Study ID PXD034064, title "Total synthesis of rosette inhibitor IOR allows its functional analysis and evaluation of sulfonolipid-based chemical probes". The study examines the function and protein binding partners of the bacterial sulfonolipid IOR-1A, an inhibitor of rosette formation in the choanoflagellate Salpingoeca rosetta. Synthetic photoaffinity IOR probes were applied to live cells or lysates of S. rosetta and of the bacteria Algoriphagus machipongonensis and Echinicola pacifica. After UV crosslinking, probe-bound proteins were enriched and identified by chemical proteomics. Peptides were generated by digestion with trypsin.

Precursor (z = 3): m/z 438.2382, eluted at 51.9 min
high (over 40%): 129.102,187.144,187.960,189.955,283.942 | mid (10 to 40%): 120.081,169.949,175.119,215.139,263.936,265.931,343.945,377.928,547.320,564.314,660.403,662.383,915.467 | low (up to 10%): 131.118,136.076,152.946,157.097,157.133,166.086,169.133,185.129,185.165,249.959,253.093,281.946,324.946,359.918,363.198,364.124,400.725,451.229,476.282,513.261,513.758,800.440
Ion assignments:
m/z 120.081: immonium F
m/z 129.102: a2
m/z 157.097: b2
m/z 175.119: y1
m/z 400.725: y6^2+
m/z 451.229: y3
m/z 513.261: b5
m/z 513.758: y8-NH3^2+
m/z 564.314: y4
m/z 800.440: y6
m/z 915.467: y7
Peptide call: GVIQDHVLFER (confident)
Mods: none
Chemical formula: C59H93N17O17
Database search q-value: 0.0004
Protein match: Actin (PTSG_10692, F2UQ39)
Location: 174-184
Protein's organism: Salpingoeca rosetta
Observed mass: 1311.693 Da
Probably mixed in: TLLALTSR (2+), giving b2 215.139, y3 363.198, y4 476.282, y5 547.320, y6 660.403